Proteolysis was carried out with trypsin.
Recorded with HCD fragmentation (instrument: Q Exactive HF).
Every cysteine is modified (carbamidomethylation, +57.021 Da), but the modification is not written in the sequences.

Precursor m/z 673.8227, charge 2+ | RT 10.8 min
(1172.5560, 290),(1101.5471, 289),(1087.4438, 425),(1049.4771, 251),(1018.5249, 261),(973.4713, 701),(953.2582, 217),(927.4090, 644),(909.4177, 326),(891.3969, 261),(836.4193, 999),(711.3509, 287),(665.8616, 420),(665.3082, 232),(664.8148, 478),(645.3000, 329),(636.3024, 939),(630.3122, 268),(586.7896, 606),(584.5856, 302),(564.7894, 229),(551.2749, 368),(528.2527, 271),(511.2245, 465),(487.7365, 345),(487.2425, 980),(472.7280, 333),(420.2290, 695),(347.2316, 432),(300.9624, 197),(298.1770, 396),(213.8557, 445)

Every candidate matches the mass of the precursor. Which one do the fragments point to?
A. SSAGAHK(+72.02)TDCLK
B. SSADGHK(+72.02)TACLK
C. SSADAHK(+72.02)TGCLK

A

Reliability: 90%
Peak identities:
420.2290	y3
487.2425	y7^2+
511.2245	b6
551.2749	y9^2+
586.7896	y10^2+
630.3122	y11^2+
636.3024	y5
664.8148	p-H2O^2+
665.3082	p-NH3^2+
711.3509	b7
836.4193	y6
909.4177	b9-H2O
927.4090	b9
973.4713	y7
1087.4438	b10
1101.5471	y9
1172.5560	y10